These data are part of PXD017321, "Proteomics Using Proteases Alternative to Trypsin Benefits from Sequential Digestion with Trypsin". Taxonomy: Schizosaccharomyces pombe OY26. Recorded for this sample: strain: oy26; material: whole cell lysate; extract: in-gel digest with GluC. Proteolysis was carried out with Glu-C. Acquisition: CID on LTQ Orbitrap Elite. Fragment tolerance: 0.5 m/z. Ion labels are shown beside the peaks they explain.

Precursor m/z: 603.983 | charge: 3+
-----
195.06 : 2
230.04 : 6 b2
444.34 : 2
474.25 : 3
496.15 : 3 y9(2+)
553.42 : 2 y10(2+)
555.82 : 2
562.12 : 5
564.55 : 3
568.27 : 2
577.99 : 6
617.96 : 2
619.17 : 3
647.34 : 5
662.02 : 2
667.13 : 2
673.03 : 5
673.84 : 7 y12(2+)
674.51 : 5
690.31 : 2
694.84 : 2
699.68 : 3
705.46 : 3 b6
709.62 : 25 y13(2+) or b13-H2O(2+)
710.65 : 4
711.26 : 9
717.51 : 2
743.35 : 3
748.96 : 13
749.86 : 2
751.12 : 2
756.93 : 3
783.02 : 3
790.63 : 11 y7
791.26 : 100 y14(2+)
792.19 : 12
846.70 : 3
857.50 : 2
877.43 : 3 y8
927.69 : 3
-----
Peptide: TQYALQDISTTGRVKE
Conf.: 0.90
Molecular formula: C77H128N22O28
Calculated mass: 1808.9268 Da
Matched intensity: 58%
From protein: Eukaryotic translation initiation factor 3 subunit C (nip1, O14164)
Organism: Schizosaccharomyces pombe
Precursor neutral mass: 1808.927 Da
Residues the ladder does not order: T1-Q2, Y3-A4, L5-Q6, T10-E16